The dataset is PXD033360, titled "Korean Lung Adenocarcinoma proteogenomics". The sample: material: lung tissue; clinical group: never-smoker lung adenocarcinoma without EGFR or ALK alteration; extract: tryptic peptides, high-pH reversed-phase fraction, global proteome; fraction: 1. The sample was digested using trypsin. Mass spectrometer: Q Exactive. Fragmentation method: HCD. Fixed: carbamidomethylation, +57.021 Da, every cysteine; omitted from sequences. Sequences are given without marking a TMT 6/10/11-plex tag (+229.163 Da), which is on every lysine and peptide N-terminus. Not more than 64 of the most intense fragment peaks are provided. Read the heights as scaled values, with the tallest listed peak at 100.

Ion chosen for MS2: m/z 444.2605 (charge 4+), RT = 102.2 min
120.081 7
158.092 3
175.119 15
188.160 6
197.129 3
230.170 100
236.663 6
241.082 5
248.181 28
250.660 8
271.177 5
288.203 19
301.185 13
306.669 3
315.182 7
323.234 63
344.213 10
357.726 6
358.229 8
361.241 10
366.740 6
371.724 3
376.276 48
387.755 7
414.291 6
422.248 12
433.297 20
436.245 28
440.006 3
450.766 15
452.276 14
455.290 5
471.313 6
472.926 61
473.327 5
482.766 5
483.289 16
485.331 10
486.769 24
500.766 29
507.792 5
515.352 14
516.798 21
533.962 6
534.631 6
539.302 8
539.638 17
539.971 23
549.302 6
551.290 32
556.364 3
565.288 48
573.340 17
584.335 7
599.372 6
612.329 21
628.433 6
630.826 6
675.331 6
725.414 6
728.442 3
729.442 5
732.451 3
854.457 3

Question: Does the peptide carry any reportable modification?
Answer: None.

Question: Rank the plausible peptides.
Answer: NRELEEELRK
Certainty: almost certain, 99%
Alternative assignments: none found

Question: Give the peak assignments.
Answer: 376.276 is y(1), 323.234 is y(3)²⁺, 387.755 is y(4)²⁺, 452.276 is y(5)²⁺, 516.798 is y(6)²⁺, 573.340 is y(7)²⁺, 344.213 is b(1), 250.660 is b(2)²⁺, 315.182 is b(3)²⁺, 371.724 is b(4)²⁺, 436.245 is b(5)²⁺, 500.766 is b(6)²⁺, 565.288 is b(7)²⁺, 515.352 is y(2)-NH3, 628.433 is y(3)-NH3, 507.792 is y(6)-H2O²⁺, 483.289 is b(2)-NH3, 612.329 is b(3)-NH3, 306.669 is b(3)-NH3²⁺, 725.414 is b(4)-NH3, 854.457 is b(5)-NH3, 440.006 is precursor-NH3⁴⁺, 230.170 is intact tag